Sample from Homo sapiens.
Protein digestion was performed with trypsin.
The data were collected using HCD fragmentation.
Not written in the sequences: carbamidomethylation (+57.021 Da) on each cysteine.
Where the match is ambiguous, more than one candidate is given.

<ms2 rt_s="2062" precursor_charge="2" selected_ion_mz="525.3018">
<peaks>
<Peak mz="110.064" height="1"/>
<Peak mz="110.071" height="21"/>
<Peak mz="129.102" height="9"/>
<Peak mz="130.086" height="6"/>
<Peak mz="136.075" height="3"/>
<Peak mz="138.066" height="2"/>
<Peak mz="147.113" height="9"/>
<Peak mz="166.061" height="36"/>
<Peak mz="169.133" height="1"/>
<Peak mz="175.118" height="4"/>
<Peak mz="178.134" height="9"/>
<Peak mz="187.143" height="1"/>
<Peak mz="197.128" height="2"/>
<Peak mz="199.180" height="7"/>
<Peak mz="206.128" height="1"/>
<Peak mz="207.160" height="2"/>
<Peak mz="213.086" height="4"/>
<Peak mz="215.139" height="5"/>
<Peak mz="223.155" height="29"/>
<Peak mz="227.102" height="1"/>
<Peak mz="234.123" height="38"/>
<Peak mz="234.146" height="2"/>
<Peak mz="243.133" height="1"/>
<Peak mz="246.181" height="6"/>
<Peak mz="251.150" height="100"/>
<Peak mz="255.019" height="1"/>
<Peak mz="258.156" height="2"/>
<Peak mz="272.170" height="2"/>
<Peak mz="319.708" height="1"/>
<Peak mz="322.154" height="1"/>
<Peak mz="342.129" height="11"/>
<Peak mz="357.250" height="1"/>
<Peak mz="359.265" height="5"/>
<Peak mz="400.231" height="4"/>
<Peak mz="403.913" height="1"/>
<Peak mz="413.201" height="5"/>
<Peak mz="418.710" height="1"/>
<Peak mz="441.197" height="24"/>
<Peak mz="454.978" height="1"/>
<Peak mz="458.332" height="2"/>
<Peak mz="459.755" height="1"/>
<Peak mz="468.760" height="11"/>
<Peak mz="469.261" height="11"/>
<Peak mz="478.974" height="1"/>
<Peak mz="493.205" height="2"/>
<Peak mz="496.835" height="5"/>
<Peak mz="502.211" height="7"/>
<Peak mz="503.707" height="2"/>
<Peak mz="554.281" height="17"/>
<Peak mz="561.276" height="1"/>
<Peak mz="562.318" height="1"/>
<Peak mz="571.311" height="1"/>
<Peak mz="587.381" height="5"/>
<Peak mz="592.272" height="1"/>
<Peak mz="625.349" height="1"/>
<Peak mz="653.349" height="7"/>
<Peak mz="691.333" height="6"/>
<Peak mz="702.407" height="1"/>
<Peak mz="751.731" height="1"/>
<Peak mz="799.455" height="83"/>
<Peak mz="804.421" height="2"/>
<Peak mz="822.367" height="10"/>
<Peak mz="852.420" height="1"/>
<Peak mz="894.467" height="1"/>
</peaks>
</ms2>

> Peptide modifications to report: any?
The answer is no.

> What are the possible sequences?
LHPDEVIVK
Confidence: 99%

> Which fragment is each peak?
147.113: y1+
246.181: y2+
359.265: y3+
458.332: y4+
587.381: y5+
702.407: y6+
799.455: y7+
400.231: y7++
468.760: y8++
251.150: b2+
592.272: b5+
691.333: b6+
804.421: b7+
129.102: y1-H2O+
130.086: y1-NH3+
459.755: y8-H2O++
223.155: a2+
213.086: int(PD)
342.129: int(PDE)
441.197: int(PDEV)
554.281: int(PDEVI)
653.349: int(PDEVIV)
110.071: H immonium
469.261: y8++ 13C

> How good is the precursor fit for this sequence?
theoretical_mz=525.3031; error=-2.5 ppm.

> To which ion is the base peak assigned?
mz=251.150; ion=b2+; description=the first 2 residues (LH), charge 1+

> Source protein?
NXPE family member 3 (NXPE3, Q969Y0), residues 536 to 544.